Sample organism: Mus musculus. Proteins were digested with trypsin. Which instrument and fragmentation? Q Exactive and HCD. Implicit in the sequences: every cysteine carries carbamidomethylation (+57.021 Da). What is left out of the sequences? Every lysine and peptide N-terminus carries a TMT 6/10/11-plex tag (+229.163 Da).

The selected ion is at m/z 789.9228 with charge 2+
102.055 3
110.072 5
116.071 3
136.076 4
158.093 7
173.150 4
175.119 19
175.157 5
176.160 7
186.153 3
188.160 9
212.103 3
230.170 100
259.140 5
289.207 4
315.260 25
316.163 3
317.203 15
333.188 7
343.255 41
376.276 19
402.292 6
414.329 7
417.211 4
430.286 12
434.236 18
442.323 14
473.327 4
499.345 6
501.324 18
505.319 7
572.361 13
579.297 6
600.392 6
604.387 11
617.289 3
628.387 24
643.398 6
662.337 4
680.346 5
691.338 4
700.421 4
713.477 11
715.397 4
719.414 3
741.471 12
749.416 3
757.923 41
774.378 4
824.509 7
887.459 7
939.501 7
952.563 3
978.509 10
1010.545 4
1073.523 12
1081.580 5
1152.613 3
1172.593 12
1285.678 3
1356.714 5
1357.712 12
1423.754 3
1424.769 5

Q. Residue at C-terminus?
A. It is arginine (R).

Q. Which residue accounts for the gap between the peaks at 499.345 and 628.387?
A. Taking the difference yields 129.042, in agreement with glutamate (E), residue mass 129.043.

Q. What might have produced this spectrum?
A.
* LVGEIM[Oxidation]QETGTR: 0.99

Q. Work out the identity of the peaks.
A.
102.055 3 imm(E)
110.072 5 none
116.071 3 none
136.076 4 none
158.093 7 y1-NH3
173.150 4 none
175.119 19 y1
175.157 5 none
176.160 7 none
186.153 3 none
188.160 9 none
212.103 3 none
230.170 100 whole tag
259.140 5 y2-NH3
289.207 4 none
315.260 25 a1
316.163 3 y3-NH3
317.203 15 none
333.188 7 y3
343.255 41 b1
376.276 19 none
402.292 6 none
414.329 7 a2
417.211 4 y4-NH3
430.286 12 none
434.236 18 y4
442.323 14 b2
473.327 4 none
499.345 6 b3
501.324 18 none
505.319 7 none
572.361 13 none
579.297 6 none
600.392 6 a4
604.387 11 none
617.289 3 none
628.387 24 b4
643.398 6 none
662.337 4 none
680.346 5 none
691.338 4 y6
700.421 4 none
713.477 11 a5
715.397 4 none
719.414 3 none
741.471 12 b5
749.416 3 none
757.923 41 prec-CH4SO++
774.378 4 y7-CH4SO
824.509 7 b6-CH4SO
887.459 7 y8-CH4SO
939.501 7 none
952.563 3 b7-CH4SO
978.509 10 none
1010.545 4 none
1073.523 12 y10-CH4SO
1081.580 5 none
1152.613 3 none
1172.593 12 y11-CH4SO
1285.678 3 b10-H2O
1356.714 5 none
1357.712 12 none
1423.754 3 none
1424.769 5 none

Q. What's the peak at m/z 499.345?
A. That peak, m/z 499.345, is b3: the first 3 residues (LVG), charge 1+.

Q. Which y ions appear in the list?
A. y1, y3, y4 and y6.